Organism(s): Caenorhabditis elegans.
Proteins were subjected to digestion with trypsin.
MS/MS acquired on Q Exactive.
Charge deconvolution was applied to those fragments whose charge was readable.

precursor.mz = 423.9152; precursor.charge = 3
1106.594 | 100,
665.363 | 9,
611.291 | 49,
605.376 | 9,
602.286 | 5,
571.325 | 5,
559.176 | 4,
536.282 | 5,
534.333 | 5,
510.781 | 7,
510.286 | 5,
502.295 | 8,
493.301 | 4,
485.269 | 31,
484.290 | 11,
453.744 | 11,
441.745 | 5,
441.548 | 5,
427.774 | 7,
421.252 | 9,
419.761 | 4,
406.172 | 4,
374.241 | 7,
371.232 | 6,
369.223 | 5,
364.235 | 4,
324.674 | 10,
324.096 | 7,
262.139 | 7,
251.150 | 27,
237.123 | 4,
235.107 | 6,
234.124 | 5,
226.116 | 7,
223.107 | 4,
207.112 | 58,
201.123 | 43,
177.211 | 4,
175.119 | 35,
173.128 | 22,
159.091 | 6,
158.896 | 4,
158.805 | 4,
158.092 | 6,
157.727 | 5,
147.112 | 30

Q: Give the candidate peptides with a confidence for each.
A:
1) IHILGAYQNLK (confidence 0.99)

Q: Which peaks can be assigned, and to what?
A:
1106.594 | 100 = b10-17,
665.363 | 9 = y5,
611.291 | 49 = unassigned,
605.376 | 9 = b6,
602.286 | 5 = unassigned,
571.325 | 5 = unassigned,
559.176 | 4 = unassigned,
536.282 | 5 = unassigned,
534.333 | 5 = b5,
510.781 | 7 = unassigned,
510.286 | 5 = unassigned,
502.295 | 8 = y4,
493.301 | 4 = unassigned,
485.269 | 31 = y4-17,
484.290 | 11 = y4-18,
453.744 | 11 = unassigned,
441.745 | 5 = unassigned,
441.548 | 5 = unassigned,
427.774 | 7 = unassigned,
421.252 | 9 = int. HILG,
419.761 | 4 = unassigned,
406.172 | 4 = int. YQN,
374.241 | 7 = y3,
371.232 | 6 = unassigned,
369.223 | 5 = unassigned,
364.235 | 4 = b3,
324.674 | 10 = y5-17(2+),
324.096 | 7 = unassigned,
262.139 | 7 = unassigned,
251.150 | 27 = b2,
237.123 | 4 = unassigned,
235.107 | 6 = unassigned,
234.124 | 5 = unassigned,
226.116 | 7 = unassigned,
223.107 | 4 = unassigned,
207.112 | 58 = unassigned,
201.123 | 43 = unassigned,
177.211 | 4 = unassigned,
175.119 | 35 = unassigned,
173.128 | 22 = unassigned,
159.091 | 6 = unassigned,
158.896 | 4 = unassigned,
158.805 | 4 = unassigned,
158.092 | 6 = unassigned,
157.727 | 5 = unassigned,
147.112 | 30 = y1